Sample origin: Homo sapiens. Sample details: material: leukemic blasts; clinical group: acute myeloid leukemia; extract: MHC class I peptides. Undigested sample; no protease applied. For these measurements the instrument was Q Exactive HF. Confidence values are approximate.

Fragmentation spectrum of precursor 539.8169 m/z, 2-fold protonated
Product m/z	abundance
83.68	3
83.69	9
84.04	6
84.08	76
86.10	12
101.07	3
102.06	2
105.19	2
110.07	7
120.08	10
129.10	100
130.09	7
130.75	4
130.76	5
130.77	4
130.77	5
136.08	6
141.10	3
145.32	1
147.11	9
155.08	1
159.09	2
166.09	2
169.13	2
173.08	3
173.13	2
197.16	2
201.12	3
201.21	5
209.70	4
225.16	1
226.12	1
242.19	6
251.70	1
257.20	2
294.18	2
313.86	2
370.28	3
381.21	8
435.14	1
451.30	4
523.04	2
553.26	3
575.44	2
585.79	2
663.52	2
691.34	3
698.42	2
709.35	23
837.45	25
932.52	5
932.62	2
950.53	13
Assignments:
imm. K-NH3 84.08
imm. L/I 86.10
imm. F 120.08
y1-H2O 129.10
y1-NH3 130.09
y1 147.11
b2-NH3 225.16
b2 242.19
y2 294.18
b3 370.28
y3 381.21
y5 553.26
y7-H2O 691.34
b7 698.42
y7 709.35
y8 837.45
b9 932.52
y9 950.53
Top candidate: KLKGVGDSFK
Match confidence: 99%
Next best: none in contention
PTMs: none | Explained intensity: 75% | Cleavages seen: 7 of 9 | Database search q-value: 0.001 | From protein: Hypoxia up-regulated protein 1 (HYOU1, Q9Y4L1) | Species: Homo sapiens | Observed mass: 1077.619 Da | Residues whose order the peaks leave open: G4-V5, G6-D7